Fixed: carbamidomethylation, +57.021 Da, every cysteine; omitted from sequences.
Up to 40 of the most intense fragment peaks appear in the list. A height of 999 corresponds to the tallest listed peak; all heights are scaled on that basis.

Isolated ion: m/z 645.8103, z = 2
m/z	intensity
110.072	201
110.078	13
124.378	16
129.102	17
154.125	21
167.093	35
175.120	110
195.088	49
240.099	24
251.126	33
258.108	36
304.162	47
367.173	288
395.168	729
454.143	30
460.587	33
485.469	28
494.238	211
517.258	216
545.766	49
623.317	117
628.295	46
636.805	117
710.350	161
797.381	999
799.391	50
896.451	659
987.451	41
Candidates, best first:
1) [+42.0106]-GTGHVSSGYVER, probability 99%
Theoretical neutral mass: 1289.6000 Da
From protein: Serine/threonine-protein phosphatase 4 regulatory subunit 3A (PPP4R3A, Q6IN85)
Protein's organism: Homo sapiens
Precursor neutral mass: 1289.606 Da
Marked peaks:
y1 175.120
y2 304.162
y5 623.317
y6 710.350
y7 797.381
y8 896.451
y9^2 517.258
y10^2 545.766
b3 258.108
b4 395.168
b5 494.238
b10 987.451
b3-H2O 240.099
a4 367.173
parent-H2O^2 636.805
internal GH-CO 167.093
internal GH 195.088
immonium H 110.072

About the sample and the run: Sample species: Homo sapiens. The digest was prepared with trypsin. Dissociation method: HCD.